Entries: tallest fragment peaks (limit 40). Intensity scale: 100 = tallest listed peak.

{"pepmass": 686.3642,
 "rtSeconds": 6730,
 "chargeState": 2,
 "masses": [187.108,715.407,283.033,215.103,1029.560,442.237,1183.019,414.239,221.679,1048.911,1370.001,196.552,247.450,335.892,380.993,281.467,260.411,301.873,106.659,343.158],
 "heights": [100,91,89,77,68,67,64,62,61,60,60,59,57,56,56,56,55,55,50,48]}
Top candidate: DVGANSILQDIAR [strong]
Elemental formula: C57H98N18O21 | Precursor mass error: -1.1 ppm | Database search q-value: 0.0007 | From protein: Eukaryotic translation elongation factor 1 delta b (guanine nucleotide exchange protein) (EEF1D, A0A671VS41) | Position in protein: 462-474 | Organism: Sparus aurata | Residues whose order the peaks leave open: D1-V2, G3-A4, N5-I7, L8-R13
Matched peaks: 715.407 [y6], 1029.560 [y9], 215.103 [b2], 343.158 [b4], 187.108 [a2]

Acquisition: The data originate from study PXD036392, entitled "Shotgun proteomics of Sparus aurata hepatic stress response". Source species: Sparus aurata. Sample conditions: material: liver; trial: net handling; time: 45 days. Enzyme: trypsin. Measured on Q Exactive.